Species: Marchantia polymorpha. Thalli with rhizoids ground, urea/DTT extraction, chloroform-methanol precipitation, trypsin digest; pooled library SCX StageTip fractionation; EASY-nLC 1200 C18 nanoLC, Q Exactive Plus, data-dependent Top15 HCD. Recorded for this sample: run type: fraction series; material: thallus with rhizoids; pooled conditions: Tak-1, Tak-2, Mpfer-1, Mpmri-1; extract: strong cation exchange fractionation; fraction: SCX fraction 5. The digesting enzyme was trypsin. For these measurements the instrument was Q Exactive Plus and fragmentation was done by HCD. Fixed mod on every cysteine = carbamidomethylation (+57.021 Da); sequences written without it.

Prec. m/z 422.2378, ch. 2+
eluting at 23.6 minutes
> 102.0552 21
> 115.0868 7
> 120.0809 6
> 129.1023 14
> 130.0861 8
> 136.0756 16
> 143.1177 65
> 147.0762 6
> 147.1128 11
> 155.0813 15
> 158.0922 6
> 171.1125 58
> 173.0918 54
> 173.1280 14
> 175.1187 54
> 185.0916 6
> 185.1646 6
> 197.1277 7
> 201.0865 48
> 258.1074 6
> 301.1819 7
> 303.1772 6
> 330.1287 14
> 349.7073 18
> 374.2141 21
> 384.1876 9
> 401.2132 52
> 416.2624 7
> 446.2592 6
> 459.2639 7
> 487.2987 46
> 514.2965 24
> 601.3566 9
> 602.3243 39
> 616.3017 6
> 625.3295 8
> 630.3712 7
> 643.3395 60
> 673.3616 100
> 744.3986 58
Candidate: VAADLAQR, probability 0.99
Chemical formula: C35H62N12O12
Calculated monoisotopic mass: 842.4610 Da
Share of listed intensity explained: 49%
Identified fragments:
143.1177: a2
158.0922: y1-NH3
171.1125: b2
175.1187: y1
258.1074: int(AAD)
303.1772: y2
374.2141: y3
487.2987: y4
602.3243: y5
673.3616: y6
744.3986: y7
Probably mixed in: AEELPER [z=2] - b2 201.0865, b3 330.1287, y3 401.2132, y4 514.2965, y5 643.3395